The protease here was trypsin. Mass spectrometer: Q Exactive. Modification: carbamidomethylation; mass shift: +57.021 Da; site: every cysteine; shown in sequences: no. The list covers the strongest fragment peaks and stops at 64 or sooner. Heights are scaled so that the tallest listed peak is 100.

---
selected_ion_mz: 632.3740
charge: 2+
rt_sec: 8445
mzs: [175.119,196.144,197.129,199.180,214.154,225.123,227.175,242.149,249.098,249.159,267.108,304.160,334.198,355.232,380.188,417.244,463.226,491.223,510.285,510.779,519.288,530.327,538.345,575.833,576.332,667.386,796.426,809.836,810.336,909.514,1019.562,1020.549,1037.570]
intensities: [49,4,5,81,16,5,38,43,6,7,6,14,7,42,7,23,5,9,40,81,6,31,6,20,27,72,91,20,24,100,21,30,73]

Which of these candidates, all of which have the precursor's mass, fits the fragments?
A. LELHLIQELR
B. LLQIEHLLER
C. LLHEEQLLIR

Option B. Matched b and y ion counts: 3 for A, 13 for B and 5 for C.

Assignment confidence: 99%
Fragment annotation:
175.119,y1
199.180,a2
214.154,int(LQ-CO)
227.175,b2
242.149,int(LQ)
249.098,int(EH-H2O)
267.108,int(EH)
304.160,y2
334.198,y5++
355.232,b3
417.244,y3
510.285,y8-H2O++
510.779,y8-NH3++
519.288,y8++
530.327,y4
575.833,y9++
576.332,y9++ 13C
667.386,y5
796.426,y6
909.514,y7
1019.562,y8-H2O
1020.549,y8-NH3
1037.570,y8